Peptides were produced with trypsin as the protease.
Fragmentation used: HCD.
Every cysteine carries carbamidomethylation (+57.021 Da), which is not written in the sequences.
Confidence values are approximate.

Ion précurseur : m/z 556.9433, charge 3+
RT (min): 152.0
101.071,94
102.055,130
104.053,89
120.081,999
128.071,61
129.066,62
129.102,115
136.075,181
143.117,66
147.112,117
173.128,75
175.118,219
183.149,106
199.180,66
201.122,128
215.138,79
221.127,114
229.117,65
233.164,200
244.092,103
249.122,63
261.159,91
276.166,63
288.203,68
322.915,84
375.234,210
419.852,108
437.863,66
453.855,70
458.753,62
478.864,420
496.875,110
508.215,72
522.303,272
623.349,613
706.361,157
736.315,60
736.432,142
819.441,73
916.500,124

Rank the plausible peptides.
FLGDEQDQITFVTR
Confidence in the match: 0.99
Other contenders: none

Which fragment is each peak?
120.081 immonium F
623.349 y5
522.303 y4
175.118 y1
375.234 y3
233.164 a2
736.432 y6
102.055 immonium E
201.122 int. VT
221.127 int. TF-CO
244.092 int. QD
101.071 immonium Q
261.159 b2
215.138 int. IT
173.128 int. VT-CO
249.122 int. TF
276.166 y2

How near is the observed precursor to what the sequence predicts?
-4.4 ppm, based on a calculated m/z of 556.9458.

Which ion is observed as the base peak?
m/z 120.081 is immonium F: the immonium ion of phenylalanine.

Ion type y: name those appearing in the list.
y1, y2, y3, y4, y5 and y6.